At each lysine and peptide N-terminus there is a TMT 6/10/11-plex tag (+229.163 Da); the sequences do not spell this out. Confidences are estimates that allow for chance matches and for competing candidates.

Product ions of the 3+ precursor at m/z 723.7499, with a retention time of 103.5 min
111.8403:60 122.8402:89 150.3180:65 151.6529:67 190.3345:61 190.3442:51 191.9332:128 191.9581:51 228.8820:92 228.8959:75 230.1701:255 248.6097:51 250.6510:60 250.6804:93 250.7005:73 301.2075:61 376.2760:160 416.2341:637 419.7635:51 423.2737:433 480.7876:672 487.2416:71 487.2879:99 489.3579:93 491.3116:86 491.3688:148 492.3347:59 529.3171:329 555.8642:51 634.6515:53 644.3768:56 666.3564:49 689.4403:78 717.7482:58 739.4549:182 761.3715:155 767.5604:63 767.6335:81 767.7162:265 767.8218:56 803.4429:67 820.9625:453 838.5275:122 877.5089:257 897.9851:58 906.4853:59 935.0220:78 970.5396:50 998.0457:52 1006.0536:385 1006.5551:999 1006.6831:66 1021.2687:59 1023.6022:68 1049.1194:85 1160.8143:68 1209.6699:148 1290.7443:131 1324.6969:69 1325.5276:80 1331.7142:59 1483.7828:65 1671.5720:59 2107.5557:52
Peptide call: ADIPLVGQADDREALK (very strong)
Mods: only the fixed ones
Chemical formula: C89[13C]8H163N23[15N]2O30
Calculated mass: 2168.2207 Da
Error: +3.3 ppm
Matched intensity: 48%
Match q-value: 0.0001
Interpreted peaks:
376.2760	y1+
489.3579	y2+
689.4403	y4+
423.2737	y5++
480.7876	y6++
1331.7142	y10+
666.3564	y10++
820.9625	y13++
877.5089	y14++
935.0220	y15++
301.2075	b1+
416.2341	b2+
529.3171	b3+
739.4549	b5+
838.5275	b6+
1023.6022	b8+
1209.6699	b10+
1324.6969	b11+
717.7482	prec-H2O+++
230.1701	intact tag

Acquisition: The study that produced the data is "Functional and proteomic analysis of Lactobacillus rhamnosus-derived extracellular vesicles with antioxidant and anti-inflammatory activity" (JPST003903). Species of origin: Lacticaseibacillus rhamnosus. Vesicles lysed in 8 M urea, reduced with DTT, alkylated with iodoacetamide, trypsin digested, C18 desalted, TMT 6-plex labelled and pooled; nano-LC on PepMap C18 50 cm, 180 min gradient, Orbitrap Exploris 480. Recorded for this sample: strain: BS-Pro-8 (KCTC 15876BP); material: bacterial vesicles (extracellular vesicles and cell-derived vesicles, pooled); method: TMT 6-plex, nano-LC C18, Orbitrap Exploris 480; tmt channels: extracellular vesicles and cell-derived vesicles. Proteolysis: trypsin. The experiment used HCD for fragmentation.